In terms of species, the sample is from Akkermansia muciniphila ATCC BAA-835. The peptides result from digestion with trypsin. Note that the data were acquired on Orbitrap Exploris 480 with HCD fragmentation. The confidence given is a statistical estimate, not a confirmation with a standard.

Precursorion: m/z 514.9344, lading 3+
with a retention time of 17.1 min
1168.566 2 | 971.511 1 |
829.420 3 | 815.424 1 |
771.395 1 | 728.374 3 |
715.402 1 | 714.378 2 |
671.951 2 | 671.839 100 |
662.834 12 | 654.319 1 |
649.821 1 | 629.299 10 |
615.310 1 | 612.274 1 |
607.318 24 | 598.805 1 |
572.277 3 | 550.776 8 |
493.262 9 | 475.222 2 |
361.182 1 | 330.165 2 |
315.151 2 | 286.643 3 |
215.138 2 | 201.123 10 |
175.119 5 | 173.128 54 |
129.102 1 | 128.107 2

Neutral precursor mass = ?
Evaluating 3 × (m/z − 1.00728) gives 1541.781 Da.

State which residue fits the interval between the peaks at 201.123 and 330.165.
Delta = 129.042; match: glutamate (E) (residue mass 129.043).

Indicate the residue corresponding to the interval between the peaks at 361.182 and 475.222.
The two peaks differ by 114.040; this matches asparagine (N), residue mass 114.043.

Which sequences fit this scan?
SIELDRTVGPNGER
Certainty: 99%

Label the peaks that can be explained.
[(173.128, "a2"), (175.119, "y1"), (201.123, "b2"), (286.643, "y5++"), (315.151, "y6++"), (330.165, "b3"), (361.182, "y3"), (475.222, "y4"), (493.262, "y9++"), (550.776, "y10++"), (572.277, "y5"), (598.805, "y11-NH3++"), (607.318, "y11++"), (612.274, "y6-NH3"), (629.299, "y6"), (662.834, "y12-H2O++"), (671.839, "y12++"), (714.378, "b6"), (728.374, "y7"), (815.424, "b7"), (829.420, "y8"), (971.511, "b9")]

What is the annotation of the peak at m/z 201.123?
m/z 201.123 is b2: the first 2 residues (SI), charge 1+.

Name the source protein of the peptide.
Type II and III secretion system protein (Amuc_1098, B2UR39), residues 313 to 326.